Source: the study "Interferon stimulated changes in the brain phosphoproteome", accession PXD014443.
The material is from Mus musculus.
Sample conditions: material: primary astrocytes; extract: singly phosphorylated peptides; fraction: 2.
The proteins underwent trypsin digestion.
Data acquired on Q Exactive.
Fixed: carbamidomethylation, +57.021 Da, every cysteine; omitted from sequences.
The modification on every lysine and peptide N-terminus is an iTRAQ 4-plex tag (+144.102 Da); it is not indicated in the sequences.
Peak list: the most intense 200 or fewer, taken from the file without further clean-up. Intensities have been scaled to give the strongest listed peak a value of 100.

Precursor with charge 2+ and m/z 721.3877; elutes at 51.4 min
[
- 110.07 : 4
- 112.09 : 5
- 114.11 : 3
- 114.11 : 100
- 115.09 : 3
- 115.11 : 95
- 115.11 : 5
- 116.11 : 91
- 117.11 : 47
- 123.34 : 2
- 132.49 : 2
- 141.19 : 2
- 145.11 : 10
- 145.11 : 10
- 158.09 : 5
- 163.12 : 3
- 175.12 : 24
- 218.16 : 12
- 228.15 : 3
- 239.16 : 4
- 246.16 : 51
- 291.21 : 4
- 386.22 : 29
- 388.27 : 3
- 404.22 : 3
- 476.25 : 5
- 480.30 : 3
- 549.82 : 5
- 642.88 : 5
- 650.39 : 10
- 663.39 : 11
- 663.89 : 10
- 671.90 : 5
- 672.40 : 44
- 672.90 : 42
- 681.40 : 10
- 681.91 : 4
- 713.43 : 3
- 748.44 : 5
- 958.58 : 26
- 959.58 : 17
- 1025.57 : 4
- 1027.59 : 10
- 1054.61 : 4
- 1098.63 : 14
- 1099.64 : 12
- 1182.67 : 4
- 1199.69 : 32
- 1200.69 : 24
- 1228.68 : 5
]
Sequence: TAS(+79.97)PLKTEAR
Match probability: 98%
Runners-up: none
Formula: C53[13C]6H105N16[15N]2O21P | Theoretical neutral mass: 1440.7581 Da | Matched intensity: 79% | Bond coverage: 5 of 9 | Source protein: Anillin (Anln, Q8K298) | Protein positions: 316-325 | Measured neutral mass: 1440.761 Da | Stretches of unproven order: A2-S3, P4-L5, T7-A9
Marked peaks:
- 175.12: y1
- 476.25: y4
- 748.44: y5
- 958.58: y7
- 246.16: b1
- 158.09: y1-NH3
- 228.15: y2-H2O
- 1027.59: y8-H3PO4
- 386.22: b3-H3PO4
- 1098.63: b8-H3PO4
- 549.82: b8-H3PO4++
- 218.16: a1
- 672.40: parent-H3PO4++
- 713.43: PLKTE internal
- 112.09: imm. R-NH3
- 145.11: tag ion
- 114.11: reporter
- 114.11: reporter
- 115.11: reporter
- 115.11: reporter
- 116.11: reporter
- 117.11: reporter
- 672.90: parent-H3PO4++ isotope
- 959.58: y7 isotope
- 1099.64: b8-H3PO4 isotope